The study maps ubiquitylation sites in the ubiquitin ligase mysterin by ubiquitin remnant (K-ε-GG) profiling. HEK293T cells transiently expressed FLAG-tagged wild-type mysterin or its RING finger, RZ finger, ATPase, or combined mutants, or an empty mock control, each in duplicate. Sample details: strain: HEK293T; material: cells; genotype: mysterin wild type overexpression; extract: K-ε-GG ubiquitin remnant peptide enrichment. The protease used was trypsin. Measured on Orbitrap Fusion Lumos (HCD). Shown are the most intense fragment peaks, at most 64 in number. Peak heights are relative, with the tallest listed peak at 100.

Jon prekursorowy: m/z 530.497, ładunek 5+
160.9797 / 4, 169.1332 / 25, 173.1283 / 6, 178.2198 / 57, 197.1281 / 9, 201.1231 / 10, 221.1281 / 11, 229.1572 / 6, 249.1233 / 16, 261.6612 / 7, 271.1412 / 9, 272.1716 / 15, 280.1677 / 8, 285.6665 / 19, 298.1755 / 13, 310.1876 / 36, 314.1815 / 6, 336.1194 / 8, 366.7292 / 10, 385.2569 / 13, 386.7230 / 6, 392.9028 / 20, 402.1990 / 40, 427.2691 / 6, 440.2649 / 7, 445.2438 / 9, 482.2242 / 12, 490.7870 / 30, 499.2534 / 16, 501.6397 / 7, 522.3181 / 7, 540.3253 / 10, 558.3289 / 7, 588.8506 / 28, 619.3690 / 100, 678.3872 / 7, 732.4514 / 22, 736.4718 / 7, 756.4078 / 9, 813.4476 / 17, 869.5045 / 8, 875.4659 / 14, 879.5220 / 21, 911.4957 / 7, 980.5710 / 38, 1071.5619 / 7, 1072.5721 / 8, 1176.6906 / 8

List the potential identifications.
ISSNPVAK[GG]IIYGDPVTFLPHLPR
Conf.: very high

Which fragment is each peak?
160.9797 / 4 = none, 169.1332 / 25 = internal PV-CO, 173.1283 / 6 = a2, 178.2198 / 57 = none, 197.1281 / 9 = internal PV, 201.1231 / 10 = b2, 221.1281 / 11 = internal TF-CO, 229.1572 / 6 = none, 249.1233 / 16 = internal TF, 261.6612 / 7 = y4++, 271.1412 / 9 = none, 272.1716 / 15 = y2, 280.1677 / 8 = internal PVT-H2O, 285.6665 / 19 = none, 298.1755 / 13 = internal PVT, 310.1876 / 36 = y5++, 314.1815 / 6 = internal AK[GG], 336.1194 / 8 = internal YGD, 366.7292 / 10 = y6++, 385.2569 / 13 = y3, 386.7230 / 6 = none, 392.9028 / 20 = y10+++, 402.1990 / 40 = b4, 427.2691 / 6 = internal AK[GG]I, 440.2649 / 7 = y7++, 445.2438 / 9 = internal PVTF, 482.2242 / 12 = b5-NH3, 490.7870 / 30 = y8++, 499.2534 / 16 = b5, 501.6397 / 7 = none, 522.3181 / 7 = y4, 540.3253 / 10 = y9++, 558.3289 / 7 = internal PVTFL, 588.8506 / 28 = y10++, 619.3690 / 100 = y5, 678.3872 / 7 = none, 732.4514 / 22 = y6, 736.4718 / 7 = internal PVAK[GG]II, 756.4078 / 9 = y13++, 813.4476 / 17 = none, 869.5045 / 8 = none, 875.4659 / 14 = none, 879.5220 / 21 = y7, 911.4957 / 7 = b8, 980.5710 / 38 = y8, 1071.5619 / 7 = none, 1072.5721 / 8 = none, 1176.6906 / 8 = y10

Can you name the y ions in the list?
y2, y3, y4, y5, y6, y7, y8, y9, y10 and y13.